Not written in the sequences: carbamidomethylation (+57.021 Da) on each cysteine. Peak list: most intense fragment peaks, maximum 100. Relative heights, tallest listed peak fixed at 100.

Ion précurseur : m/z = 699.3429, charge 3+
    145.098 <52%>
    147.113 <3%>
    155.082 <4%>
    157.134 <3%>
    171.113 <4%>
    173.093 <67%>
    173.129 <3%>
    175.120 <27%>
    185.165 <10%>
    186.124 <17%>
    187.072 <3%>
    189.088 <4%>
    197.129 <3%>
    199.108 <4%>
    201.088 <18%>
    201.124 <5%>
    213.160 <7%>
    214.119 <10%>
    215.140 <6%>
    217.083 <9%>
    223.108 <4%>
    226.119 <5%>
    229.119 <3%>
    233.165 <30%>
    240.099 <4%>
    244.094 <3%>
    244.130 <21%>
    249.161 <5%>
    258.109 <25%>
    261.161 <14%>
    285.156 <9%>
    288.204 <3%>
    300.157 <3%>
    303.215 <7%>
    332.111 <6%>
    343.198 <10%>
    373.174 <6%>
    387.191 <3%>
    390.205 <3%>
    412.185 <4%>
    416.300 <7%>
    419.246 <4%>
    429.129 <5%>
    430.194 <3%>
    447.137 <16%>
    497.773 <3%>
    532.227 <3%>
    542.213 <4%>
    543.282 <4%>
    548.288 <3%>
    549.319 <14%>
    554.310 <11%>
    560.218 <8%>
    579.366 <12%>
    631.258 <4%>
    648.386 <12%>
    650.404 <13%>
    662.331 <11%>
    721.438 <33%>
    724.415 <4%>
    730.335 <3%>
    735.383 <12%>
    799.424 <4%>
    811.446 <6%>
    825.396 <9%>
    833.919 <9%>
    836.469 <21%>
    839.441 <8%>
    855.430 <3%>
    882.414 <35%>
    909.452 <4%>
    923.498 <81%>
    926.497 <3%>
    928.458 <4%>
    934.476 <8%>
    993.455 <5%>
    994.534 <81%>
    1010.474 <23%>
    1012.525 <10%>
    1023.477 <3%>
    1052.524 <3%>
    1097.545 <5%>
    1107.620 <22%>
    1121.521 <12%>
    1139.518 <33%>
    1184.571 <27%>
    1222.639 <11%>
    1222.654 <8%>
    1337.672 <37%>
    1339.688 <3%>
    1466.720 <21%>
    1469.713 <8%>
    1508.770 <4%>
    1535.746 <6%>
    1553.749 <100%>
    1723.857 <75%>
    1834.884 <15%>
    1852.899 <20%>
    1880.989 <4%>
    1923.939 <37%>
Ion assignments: 175.120 (y1) | 303.215 (y2) | 416.300 (y3) | 579.366 (y4) | 650.404 (y5) | 721.438 (y6) | 836.469 (y7) | 923.498 (y8) | 994.534 (y9) | 497.773 (y9++) | 1107.620 (y10) | 554.310 (y10++) | 1222.639 (y11) | 1337.672 (y12) | 1466.720 (y13) | 1553.749 (y14) | 833.919 (y15++) | 1723.857 (y16) | 1852.899 (y17) | 1923.939 (y18) | 173.093 (b2) | 244.130 (b3) | 373.174 (b4) | 430.194 (b5) | 543.282 (b6) | 1535.746 (y14-H2O) | 1834.884 (y17-H2O) | 155.082 (b2-H2O) | 226.119 (b3-H2O) | 412.185 (b5-H2O) | 145.098 (a2) | 171.113 (internal GI) | 173.129 (internal IS-CO) | 187.072 (internal EG) | 189.088 (internal SE-CO) | 201.088 (internal AE) | 201.124 (internal IS) | 217.083 (internal SE) | 229.119 (internal DL) | 240.099 (internal AEG-H2O) | 258.109 (internal AEG) | 300.157 (internal EGI) | 332.111 (internal SED) | 387.191 (internal EGIS) | 447.137 (internal SEDD)
Sequence: TAAEGISEDDLASDAAYLKR
Conf.: very strong
Competing matches: none found
Elemental formula: C88H142N24O35
Monoisotopic mass: 2095.0069 Da
Error: -0.0 ppm
Cleavages seen: 18 of 19
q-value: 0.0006
Taxon: Enterobacter cloacae

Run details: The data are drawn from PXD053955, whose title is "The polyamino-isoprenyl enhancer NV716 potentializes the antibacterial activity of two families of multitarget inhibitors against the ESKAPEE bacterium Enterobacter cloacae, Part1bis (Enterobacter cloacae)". In terms of species, the sample is from Enterobacter cloacae. Cleaved with trypsin. The mass spectrometer used for acquisition was Q Exactive Plus. Processing: isotope clusters collapsed and converted to charge 1; other peaks left as measured.